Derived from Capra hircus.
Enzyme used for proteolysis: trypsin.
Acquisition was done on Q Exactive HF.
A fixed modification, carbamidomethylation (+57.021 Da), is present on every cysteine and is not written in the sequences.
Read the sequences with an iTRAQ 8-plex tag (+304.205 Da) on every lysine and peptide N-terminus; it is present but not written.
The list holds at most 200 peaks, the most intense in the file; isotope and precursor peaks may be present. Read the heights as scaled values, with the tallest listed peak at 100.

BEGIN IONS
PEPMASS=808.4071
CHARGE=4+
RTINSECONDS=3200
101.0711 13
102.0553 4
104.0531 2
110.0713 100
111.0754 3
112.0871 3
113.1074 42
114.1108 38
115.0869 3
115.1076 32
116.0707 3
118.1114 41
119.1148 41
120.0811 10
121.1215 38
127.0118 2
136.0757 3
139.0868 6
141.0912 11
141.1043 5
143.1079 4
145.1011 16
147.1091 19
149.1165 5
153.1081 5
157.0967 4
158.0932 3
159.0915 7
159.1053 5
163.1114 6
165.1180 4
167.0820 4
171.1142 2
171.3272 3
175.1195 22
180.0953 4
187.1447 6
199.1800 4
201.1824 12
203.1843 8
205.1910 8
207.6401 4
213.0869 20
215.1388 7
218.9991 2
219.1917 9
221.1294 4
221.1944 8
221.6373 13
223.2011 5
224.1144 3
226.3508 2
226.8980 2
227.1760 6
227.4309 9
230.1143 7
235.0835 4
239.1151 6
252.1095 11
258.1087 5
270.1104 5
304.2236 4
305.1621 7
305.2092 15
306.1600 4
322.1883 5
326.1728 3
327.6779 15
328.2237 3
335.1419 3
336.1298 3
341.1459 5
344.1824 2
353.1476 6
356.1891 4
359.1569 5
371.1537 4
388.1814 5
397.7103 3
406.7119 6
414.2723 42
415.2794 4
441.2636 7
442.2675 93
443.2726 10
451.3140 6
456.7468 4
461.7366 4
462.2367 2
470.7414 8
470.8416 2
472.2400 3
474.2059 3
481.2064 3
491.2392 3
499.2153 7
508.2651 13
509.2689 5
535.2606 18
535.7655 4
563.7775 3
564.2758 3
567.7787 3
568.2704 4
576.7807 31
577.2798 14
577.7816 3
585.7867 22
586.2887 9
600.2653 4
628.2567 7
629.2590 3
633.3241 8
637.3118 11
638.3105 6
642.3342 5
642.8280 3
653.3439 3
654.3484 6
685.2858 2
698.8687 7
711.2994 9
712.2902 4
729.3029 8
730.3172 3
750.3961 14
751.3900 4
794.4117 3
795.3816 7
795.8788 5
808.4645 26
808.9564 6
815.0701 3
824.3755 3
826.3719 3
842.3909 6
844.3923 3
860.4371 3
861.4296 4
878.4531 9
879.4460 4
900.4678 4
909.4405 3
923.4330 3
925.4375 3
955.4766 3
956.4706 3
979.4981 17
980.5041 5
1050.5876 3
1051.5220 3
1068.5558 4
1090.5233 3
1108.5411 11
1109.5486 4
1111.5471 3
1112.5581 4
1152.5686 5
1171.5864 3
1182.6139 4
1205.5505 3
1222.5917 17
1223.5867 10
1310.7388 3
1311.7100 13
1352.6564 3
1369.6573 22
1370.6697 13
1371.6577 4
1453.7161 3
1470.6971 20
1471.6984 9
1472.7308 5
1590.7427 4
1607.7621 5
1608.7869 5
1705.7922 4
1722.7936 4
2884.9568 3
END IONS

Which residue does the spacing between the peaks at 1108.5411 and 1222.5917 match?
The match is asparagine (N): gap 114.0506, residue mass 114.0429.

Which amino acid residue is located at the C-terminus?
Arginine, R.

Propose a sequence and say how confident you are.
1. HPN(deam)GTQETILLNHTFNETQIEWFR (prob. 98%)

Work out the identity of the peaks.
| m/z | ion |
|---|---|
| 101.0711 | imm. Q |
| 102.0553 | imm. E |
| 110.0713 | imm. H |
| 111.0754 | imm. H isotope |
| 112.0871 | imm. R-NH3 |
| 113.1074 | reporter |
| 114.1108 | reporter |
| 115.1076 | reporter |
| 118.1114 | reporter |
| 119.1148 | reporter |
| 121.1215 | reporter |
| 158.0932 | y1-NH3 |
| 159.0915 | imm. W |
| 175.1195 | y1 |
| 187.1447 | TI-CO internal |
| 199.1800 | IL-CO internal |
| 213.0869 | PN(deam) internal |
| 215.1388 | TI internal |
| 221.6373 | b1++ |
| 224.1144 | NH-CO internal |
| 227.1760 | IL internal |
| 230.1143 | TQ internal |
| 239.1151 | HT internal |
| 252.1095 | NH internal |
| 258.1087 | QE internal |
| 270.1104 | PN(deam)G internal |
| 305.1621 | y2-NH3 |
| 322.1883 | y2 |
| 326.1728 | ETI-H2O internal |
| 327.6779 | b3++ |
| 328.2237 | TIL internal |
| 341.1459 | TQE-H2O internal |
| 344.1824 | ETI internal |
| 356.1891 | b4++ |
| 359.1569 | TQE internal |
| 371.1537 | PN(deam)GT internal |
| 397.7103 | b5-H2O++ |
| 406.7119 | b5++ |
| 414.2723 | a1 |
| 415.2794 | a1 isotope |
| 442.2675 | b1 |
| 443.2726 | b1 isotope |
| 461.7366 | b6-H2O++ |
| 462.2367 | b6-H2O++ isotope |
| 470.7414 | b6++ |
| 472.2400 | QETI internal |
| 491.2392 | y3-NH3 |
| 499.2153 | PN(deam)GTQ internal |
| 508.2651 | y3 |
| 509.2689 | y3 isotope |
| 535.2606 | b7++ |
| 535.7655 | b7++ isotope |
| 576.7807 | b8-H2O++ |
| 577.2798 | b8-H2O++ isotope |
| 577.7816 | b8-H2O++ 2nd isotope |
| 585.7867 | b8++ |
| 586.2887 | b8++ isotope |
| 628.2567 | PN(deam)GTQE internal |
| 629.2590 | PN(deam)GTQE internal isotope |
| 633.3241 | b9-H2O++ |
| 637.3118 | y4 |
| 638.3105 | y4 isotope |
| 642.3342 | b9++ |
| 654.3484 | b3 |
| 698.8687 | b10++ |
| 750.3961 | y5 |
| 751.3900 | b17+++ |
| 794.4117 | b5-H2O |
| 795.3816 | b5-NH3 |
| 860.4371 | y6-H2O |
| 861.4296 | y6-NH3 |
| 878.4531 | y6 |
| 909.4405 | y14-NH3++ |
| 923.4330 | b6-NH3 |
| 979.4981 | y7 |
| 980.5041 | y7 isotope |
| 1051.5220 | b7-H2O |
| 1090.5233 | y8-H2O |
| 1108.5411 | y8 |
| 1109.5486 | y8 isotope |
| 1152.5686 | b8-H2O |
| 1205.5505 | y9-NH3 |
| 1222.5917 | y9 |
| 1223.5867 | y9 isotope |
| 1369.6573 | y10 |
| 1370.6697 | y10 isotope |
| 1470.6971 | y11 |
| 1471.6984 | y11 isotope |
| 1590.7427 | y12-NH3 |
| 1607.7621 | y12 |

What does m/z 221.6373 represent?
It is b1++ at m/z 221.6373: the first residue (H), charge 2+.